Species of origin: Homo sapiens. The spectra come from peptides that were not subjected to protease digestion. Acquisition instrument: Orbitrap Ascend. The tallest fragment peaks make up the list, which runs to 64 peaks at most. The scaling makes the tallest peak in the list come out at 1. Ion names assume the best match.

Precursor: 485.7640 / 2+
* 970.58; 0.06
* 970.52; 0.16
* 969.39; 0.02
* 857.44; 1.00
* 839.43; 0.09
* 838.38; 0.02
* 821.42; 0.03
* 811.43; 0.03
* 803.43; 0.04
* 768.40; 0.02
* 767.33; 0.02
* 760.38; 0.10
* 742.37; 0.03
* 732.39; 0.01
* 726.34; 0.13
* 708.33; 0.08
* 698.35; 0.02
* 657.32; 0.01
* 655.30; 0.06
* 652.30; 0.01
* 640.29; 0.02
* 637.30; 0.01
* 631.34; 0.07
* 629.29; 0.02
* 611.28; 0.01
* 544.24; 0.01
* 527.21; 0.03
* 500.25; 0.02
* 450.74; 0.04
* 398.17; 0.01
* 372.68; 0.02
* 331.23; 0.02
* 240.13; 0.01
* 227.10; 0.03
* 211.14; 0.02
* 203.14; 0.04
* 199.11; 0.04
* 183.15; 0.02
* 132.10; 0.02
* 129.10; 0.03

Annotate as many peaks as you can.
132.10 = y1; 203.14 = y2; 331.23 = y3; 631.34 = y6; 760.38 = y7; 857.44 = y8; 211.14 = b2; 640.29 = b6; 839.43 = b8; 742.37 = y7-H2O; 821.42 = b8-H2O; 183.15 = a2; 811.43 = a8; 970.52 = precursor; 199.11 = internal-PE-CO; 227.10 = internal-PE; 398.17 = internal-PEGN; 527.21 = internal-PEGNE; 655.30 = internal-PEGNEK

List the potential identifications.
IPEGNEKAL
Estimated confidence: 99%

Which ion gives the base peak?
Ion: y8. m/z: 857.44. Corresponds to the last 8 residues (PEGNEKAL), charge 1+.